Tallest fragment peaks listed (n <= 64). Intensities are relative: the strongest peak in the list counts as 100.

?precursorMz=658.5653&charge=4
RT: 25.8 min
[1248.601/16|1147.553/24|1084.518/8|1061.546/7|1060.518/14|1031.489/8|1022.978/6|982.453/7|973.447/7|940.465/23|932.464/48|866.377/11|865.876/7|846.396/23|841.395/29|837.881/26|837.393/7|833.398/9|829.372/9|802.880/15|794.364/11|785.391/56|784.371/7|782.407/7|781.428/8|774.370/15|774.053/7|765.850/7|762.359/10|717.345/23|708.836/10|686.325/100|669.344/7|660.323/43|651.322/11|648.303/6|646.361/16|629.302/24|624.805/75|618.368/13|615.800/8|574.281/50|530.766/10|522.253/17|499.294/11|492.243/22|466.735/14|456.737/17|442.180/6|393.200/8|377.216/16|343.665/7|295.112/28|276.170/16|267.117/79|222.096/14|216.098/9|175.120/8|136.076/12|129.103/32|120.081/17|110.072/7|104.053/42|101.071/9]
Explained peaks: y1 (175.120) | y2 (276.170) | y3 (377.216) | y4 (492.243) | y5 (629.302) | y6 (686.325) | y6++ (343.665) | y7 (785.391) | y7++ (393.200) | y8 (932.464) | y8++ (466.735) | y9 (1060.518) | y9++ (530.766) | y10 (1147.553) | y10++ (574.281) | y11 (1248.601) | y11++ (624.805) | y12++ (660.323) | y13++ (717.345) | y14++ (774.370) | y15++ (802.880) | y16++ (846.396) | y20++ (1031.489) | b2 (295.112) | b3 (442.180) | b5 (669.344) | b6 (784.371) | b7 (841.395) | b8 (940.465) | b10 (1084.518) | y9-NH3++ (522.253) | y11-H2O++ (615.800) | y13-NH3++ (708.836) | y14-NH3++ (765.850) | y15-NH3++ (794.364) | y16-H2O++ (837.393) | y16-NH3++ (837.881) | y20-NH3++ (1022.978) | a2 (267.117) | internal SQ (216.098) | immonium Q (101.071) | immonium M (104.053) | immonium H (110.072) | immonium F (120.081) | immonium Y (136.076)
ID: MYFKVDGVSGNNATSQFVGHDTTR, probability 0.99
Mods: none
Precursor error: +5.2 ppm
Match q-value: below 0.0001
Species: Methanococcus maripaludis
Order not fixed by the main ion series: M1-Y2

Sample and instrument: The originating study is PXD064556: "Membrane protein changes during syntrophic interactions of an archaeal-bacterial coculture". The study covers Nitratidesulfovibrio vulgaris str. Hildenborough and Methanococcus maripaludis S2. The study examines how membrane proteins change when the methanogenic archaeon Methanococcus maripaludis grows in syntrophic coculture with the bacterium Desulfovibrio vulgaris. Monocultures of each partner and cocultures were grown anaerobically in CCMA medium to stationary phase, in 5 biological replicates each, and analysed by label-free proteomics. Sample conditions: material: whole cells; medium: CCMA medium, anaerobic, 37 °C; time: stationary phase. Protease: trypsin. Instrument: Orbitrap Exploris 480; fragmentation: HCD.